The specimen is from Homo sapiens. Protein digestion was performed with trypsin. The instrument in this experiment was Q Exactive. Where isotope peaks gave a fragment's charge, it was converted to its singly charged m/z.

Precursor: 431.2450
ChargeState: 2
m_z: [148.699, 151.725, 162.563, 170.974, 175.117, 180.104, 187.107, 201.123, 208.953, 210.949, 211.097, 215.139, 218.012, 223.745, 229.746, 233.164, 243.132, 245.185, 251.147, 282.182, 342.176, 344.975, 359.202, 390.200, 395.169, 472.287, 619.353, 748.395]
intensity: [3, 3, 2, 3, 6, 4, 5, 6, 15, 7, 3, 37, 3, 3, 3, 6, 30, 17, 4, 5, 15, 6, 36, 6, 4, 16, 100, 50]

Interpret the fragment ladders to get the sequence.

The neutral mass of the precursor (m/z 431.2450, 2+) is 860.475 Da.

y series, read from the C-terminus, starting from water plus a proton (19.018):
y1 175.117: +156.099 = R
y3 359.202: +184.085 = a gap consistent with P + S
y4 472.287: +113.085 = L/I
y5 619.353: +147.066 = F
y6 748.395: +129.042 = E
From the last y ion up to MH+: 113.09 = L/I

b series, reading in from the N-terminus, initial value a proton (1.007):
b2 243.132: +242.125 = a gap consistent with E + L/I, or K + N
b3 390.200: +147.068 = F

Combined: LEFL[184.085]R. These steps give only the mass of each gap. Leu and Ile weigh the same, so both are written L.

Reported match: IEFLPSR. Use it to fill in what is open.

184.085: PS, 184.085 by calculation
Total: 860.476 Da calculated, 860.475 Da from the precursor.

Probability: 99%
Identified fragments: 175.12 y1; 215.14 a2; 243.13 b2; 342.18 y3-NH3; 359.20 y3; 390.20 b3; 472.29 y4; 619.35 y5; 748.40 y6